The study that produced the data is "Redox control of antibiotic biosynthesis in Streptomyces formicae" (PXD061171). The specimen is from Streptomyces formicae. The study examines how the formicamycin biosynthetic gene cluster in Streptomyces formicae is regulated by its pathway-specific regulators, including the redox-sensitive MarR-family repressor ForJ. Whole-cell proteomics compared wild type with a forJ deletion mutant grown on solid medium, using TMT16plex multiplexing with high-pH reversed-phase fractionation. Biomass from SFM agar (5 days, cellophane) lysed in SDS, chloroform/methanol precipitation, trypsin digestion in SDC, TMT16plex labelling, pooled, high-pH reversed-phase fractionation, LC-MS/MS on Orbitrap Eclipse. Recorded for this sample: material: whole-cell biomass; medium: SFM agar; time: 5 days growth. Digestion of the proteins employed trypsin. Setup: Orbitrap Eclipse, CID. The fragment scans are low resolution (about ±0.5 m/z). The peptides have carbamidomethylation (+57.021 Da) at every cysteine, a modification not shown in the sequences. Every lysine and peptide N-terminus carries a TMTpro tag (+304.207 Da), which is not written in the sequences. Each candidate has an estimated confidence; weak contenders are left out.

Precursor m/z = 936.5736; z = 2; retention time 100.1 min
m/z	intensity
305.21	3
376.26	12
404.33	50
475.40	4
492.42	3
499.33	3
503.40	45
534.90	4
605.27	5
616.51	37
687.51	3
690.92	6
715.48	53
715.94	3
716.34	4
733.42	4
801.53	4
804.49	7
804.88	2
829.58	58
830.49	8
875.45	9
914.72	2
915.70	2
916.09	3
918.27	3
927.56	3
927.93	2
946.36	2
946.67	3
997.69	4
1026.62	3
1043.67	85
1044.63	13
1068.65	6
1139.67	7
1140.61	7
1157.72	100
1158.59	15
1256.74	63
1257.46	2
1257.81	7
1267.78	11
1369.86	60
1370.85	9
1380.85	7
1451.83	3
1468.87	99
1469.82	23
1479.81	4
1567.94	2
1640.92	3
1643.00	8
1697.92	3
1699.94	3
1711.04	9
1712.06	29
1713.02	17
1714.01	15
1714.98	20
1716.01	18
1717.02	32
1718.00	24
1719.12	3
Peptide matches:
#1 VVLVNPAAAQILGFR	high, 99%
Mods: only the fixed ones; Theoretical neutral mass: 1871.1317 Da; Precursor mass error: +0.5 ppm; Intensity explained: 77%; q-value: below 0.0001; Order not fixed by the main ion series: L12-F14
Peak identities:
305.21	3	y2-NH3+
376.26	12	a1+
404.33	50	b1+
475.40	4	unknown
492.42	3	y4+
499.33	3	unknown
503.40	45	b2+
534.90	4	unknown
605.27	5	y5+
616.51	37	b3+
687.51	3	a4+
690.92	6	unknown
715.48	53	b4+ or y6-H2O+
715.94	3	unknown
716.34	4	unknown
733.42	4	y6+
801.53	4	a5+
804.49	7	y7+
804.88	2	unknown
829.58	58	b5+
830.49	8	b5+ isotope
875.45	9	y8+
914.72	2	unknown
915.70	2	unknown
916.09	3	unknown
918.27	3	unknown
927.56	3	precursor-H2O++
927.93	2	unknown
946.36	2	unknown
946.67	3	y9+
997.69	4	b7+
1026.62	3	y10-NH3+
1043.67	85	y10+
1044.63	13	y10+ isotope
1068.65	6	b8+
1139.67	7	unknown
1140.61	7	y11-NH3+
1157.72	100	y11+
1158.59	15	y11+ isotope
1256.74	63	y12+
1257.46	2	unknown
1257.81	7	unknown
1267.78	11	b10+
1369.86	60	y13+
1370.85	9	y13+ isotope
1380.85	7	b11+
1451.83	3	y14-NH3+
1468.87	99	y14+
1469.82	23	y14+ isotope
1479.81	4	unknown
1567.94	2	unknown
1640.92	3	unknown
1643.00	8	unknown
1697.92	3	b14+
1699.94	3	unknown
1711.04	9	unknown
1712.06	29	unknown
1713.02	17	unknown
1714.01	15	unknown
1714.98	20	unknown
1716.01	18	unknown
1717.02	32	unknown
1718.00	24	unknown
1719.12	3	unknown